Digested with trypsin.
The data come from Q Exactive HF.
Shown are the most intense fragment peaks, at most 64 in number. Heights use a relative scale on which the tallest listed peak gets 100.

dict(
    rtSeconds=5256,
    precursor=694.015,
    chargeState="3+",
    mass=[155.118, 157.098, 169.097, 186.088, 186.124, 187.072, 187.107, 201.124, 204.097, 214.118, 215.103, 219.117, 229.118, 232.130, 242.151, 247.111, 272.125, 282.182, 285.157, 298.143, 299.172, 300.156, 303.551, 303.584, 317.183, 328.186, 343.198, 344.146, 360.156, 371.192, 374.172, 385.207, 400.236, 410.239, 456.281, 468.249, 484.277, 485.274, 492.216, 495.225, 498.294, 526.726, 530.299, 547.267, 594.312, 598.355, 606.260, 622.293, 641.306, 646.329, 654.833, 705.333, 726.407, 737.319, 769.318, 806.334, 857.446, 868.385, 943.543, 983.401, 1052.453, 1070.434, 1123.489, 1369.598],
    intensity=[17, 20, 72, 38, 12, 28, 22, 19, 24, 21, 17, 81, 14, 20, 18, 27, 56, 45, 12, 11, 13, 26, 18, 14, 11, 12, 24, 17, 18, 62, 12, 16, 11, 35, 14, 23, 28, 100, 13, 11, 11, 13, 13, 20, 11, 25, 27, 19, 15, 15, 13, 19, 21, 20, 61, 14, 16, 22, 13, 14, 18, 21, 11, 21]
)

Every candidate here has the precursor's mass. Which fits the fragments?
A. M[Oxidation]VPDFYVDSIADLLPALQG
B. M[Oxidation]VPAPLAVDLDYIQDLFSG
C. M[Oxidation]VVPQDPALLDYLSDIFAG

A, that is, M[Oxidation]VPDFYVDSIADLLPALQG.

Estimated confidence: near certain, 99%
Peak labels: 186.09 y2-H2O+ | 187.07 y2-NH3+ | 204.10 y2+ | 219.12 a2+ | 247.11 b2+ | 282.18 internal-LPA | 299.17 y3-H2O+ | 300.16 y3-NH3+ | 317.18 y3+ | 360.16 internal-PDF | 371.19 y4-NH3+ | 410.24 internal-PALQ | 468.25 y5-NH3+ | 485.27 y5+ | 598.36 y6+ | 606.26 b5+ | 769.32 b6+ | 868.39 b7+ | 983.40 b8+ | 1052.45 b9-H2O+ | 1070.43 b9+ | 1369.60 b12+